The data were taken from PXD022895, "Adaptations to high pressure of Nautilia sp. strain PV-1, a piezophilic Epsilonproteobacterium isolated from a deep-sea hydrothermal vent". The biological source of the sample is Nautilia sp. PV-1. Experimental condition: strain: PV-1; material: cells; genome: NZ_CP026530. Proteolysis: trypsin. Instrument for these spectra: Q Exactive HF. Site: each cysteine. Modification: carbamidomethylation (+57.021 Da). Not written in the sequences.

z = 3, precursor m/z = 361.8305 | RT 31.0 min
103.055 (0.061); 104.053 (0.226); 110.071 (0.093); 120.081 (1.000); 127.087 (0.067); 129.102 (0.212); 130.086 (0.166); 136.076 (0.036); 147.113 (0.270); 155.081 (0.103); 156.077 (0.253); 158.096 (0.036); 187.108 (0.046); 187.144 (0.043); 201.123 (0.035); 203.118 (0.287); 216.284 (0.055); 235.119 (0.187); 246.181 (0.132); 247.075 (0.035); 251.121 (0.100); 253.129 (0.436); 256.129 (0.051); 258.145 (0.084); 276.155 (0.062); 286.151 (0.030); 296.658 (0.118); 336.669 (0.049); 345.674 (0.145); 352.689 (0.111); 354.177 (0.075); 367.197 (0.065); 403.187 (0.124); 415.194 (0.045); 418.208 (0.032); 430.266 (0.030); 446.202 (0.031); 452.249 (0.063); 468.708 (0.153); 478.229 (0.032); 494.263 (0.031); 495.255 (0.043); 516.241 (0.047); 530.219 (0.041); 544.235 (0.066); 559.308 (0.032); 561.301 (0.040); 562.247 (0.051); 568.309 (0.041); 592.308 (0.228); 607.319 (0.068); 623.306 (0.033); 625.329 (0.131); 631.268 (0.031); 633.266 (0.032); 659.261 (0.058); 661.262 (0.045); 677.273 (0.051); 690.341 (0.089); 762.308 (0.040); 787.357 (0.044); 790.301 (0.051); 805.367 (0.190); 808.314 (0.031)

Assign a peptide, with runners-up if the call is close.
FMDEREEK
Posterior probability: 99%
Not ruled out: none in contention

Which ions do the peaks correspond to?
immonium M	104.053
immonium F	120.081
y1-H2O	129.102
y1-NH3	130.086
y1	147.113
int MD	247.075
a2	251.121
y2-H2O	258.145
y2	276.155
int ER	286.151
y5-H2O++	336.669
y5++	345.674
y6++	403.187
int ERE	415.194
y7++	468.708
int DERE	530.219
int EREE	544.235
y4	561.301
y5	690.341
y6-H2O	787.357
y6	805.367

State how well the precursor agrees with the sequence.
The error is -0.5 ppm, given a calculated m/z of 361.8307.

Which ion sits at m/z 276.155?
The ion at m/z 276.155 is y2, corresponding to the last 2 residues (EK), charge 1+.

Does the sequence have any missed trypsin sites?
Number missed: 1, directly after R5.